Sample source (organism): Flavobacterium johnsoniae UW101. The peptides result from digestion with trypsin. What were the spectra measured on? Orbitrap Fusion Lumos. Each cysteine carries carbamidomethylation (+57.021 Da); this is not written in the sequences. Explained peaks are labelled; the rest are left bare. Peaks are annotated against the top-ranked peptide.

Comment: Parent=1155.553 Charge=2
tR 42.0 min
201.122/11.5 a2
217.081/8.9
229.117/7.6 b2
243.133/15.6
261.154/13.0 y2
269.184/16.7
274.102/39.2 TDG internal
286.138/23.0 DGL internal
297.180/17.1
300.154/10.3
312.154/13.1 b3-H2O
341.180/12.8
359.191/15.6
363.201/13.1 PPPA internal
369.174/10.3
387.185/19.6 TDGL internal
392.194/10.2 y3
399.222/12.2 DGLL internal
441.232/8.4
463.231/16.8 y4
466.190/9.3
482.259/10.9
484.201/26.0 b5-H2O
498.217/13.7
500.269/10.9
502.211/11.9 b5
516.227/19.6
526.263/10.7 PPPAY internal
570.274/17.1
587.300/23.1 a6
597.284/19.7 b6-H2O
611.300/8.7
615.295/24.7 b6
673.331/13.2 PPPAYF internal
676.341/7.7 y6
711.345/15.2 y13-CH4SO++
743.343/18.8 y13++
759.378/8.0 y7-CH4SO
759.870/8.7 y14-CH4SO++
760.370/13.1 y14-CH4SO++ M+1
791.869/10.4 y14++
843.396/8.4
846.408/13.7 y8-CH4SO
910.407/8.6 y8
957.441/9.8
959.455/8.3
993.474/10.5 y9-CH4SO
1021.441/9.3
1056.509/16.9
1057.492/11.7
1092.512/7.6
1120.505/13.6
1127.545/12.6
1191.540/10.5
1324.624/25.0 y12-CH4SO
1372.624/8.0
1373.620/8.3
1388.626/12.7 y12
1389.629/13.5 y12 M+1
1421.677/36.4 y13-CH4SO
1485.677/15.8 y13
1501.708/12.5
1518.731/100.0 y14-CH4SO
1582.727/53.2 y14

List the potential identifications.
EVTDGLLPPPAYFSM[+15.9949]NVAMNK
Assignment confidence: 0.98

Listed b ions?
b2, b5 and b6.

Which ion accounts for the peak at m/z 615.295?
Ion b6 is the peak at m/z 615.295: the first 6 residues (EVTDGL), charge 1+.